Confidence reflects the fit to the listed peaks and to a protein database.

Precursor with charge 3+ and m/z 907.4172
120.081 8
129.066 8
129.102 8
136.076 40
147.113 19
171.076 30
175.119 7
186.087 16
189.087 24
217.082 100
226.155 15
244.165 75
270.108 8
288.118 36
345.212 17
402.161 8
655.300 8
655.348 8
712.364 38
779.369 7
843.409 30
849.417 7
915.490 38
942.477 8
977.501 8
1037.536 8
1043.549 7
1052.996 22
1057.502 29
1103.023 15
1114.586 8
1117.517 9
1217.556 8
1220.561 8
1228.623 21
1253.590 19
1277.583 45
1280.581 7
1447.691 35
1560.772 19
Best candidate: TDANNTNEYHLGLGYDVMGYFTPK (very high, 99%)
Mods: none | Elemental formula: C121H174N30O40S | Theoretical neutral mass: 2719.2224 Da | Mass error: +2.7 ppm | Bonds covered: 17 of 23 | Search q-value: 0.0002 | From protein: Uncharacterized protein (THSYN_00350, A0A2K8U1W5) | Species: Candidatus Thiodictyon | Measured neutral mass: 2719.230 Da | Order taken from the database: T1-D2, T6-Y9, G12-L13, Y20-F21
Ions assigned:
- y1, 147.113
- y2, 244.165
- y3, 345.212
- y5, 655.348
- y6, 712.364
- y7, 843.409
- y8, 942.477
- y9, 1057.502
- y10, 1220.561
- y11, 1277.583
- y13, 1447.691
- y14, 1560.772
- y15++, 849.417
- y19++, 1103.023
- b2, 217.082
- b3, 288.118
- b4, 402.161
- y1-H2O, 129.102
- y2-H2O, 226.155
- b3-H2O, 270.108
- a2, 189.087
- internal AN, 186.087
- imm. F, 120.081
- imm. Y, 136.076

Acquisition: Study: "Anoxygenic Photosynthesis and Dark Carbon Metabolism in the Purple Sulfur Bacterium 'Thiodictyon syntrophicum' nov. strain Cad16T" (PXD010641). The sample material stems from Candidatus Thiodictyon syntrophicum str. Cad16. Sample details: strain: Cad16T; genome: GCA_002813775.1; material: cells from in situ dialysis bag culture; medium: autotrophic Pfennig's medium II; setting: Lake Cadagno chemocline, in situ. The digestion used trypsin. Mass spectrometer: Q Exactive. Fragmentation method: HCD.